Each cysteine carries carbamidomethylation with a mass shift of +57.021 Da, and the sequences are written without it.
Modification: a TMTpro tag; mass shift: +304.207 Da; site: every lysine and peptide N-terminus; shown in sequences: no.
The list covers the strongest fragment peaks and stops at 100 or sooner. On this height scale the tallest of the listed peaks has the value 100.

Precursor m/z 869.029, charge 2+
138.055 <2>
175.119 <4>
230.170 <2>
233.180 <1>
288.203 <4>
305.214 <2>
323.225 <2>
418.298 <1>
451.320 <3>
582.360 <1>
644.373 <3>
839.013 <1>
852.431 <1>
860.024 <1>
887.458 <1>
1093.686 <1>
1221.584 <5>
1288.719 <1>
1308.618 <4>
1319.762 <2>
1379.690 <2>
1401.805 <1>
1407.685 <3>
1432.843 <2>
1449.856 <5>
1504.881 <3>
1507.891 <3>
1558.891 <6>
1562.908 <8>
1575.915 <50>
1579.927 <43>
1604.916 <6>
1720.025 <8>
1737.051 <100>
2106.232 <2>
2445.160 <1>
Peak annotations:
* 175.119 = y1
* 288.203 = y2
* 305.214 = tag ion
* 418.298 = b1
* 644.373 = y5
* 860.024 = parent-H2O 2+
* 887.458 = y7
* 1093.686 = b4
* 1319.762 = y8
* 1449.856 = b7
* 1737.051 = parent
Peptide: LKNELNELR (90%)
Mods: only the fixed ones
Matched intensity: 43%
Cleavages seen: 5 of 8
Source protein: Unconventional myosin-Va (Myo5a, Q9QYF3)
Protein positions: 1218-1226
Observed mass: 1736.043 Da

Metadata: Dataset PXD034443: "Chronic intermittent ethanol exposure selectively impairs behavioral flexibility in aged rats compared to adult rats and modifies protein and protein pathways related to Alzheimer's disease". Sampled organism(s): Rattus norvegicus. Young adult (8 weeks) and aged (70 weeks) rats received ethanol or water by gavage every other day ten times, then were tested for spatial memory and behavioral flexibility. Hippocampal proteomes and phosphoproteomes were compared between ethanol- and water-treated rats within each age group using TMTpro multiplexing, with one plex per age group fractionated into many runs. The sample: material: hippocampus; time: aged (70 weeks old at start); tmt mix: ethanol gavage and water gavage rats; fraction: 9. Digestion enzyme: trypsin. The instrument used was Q Exactive HF.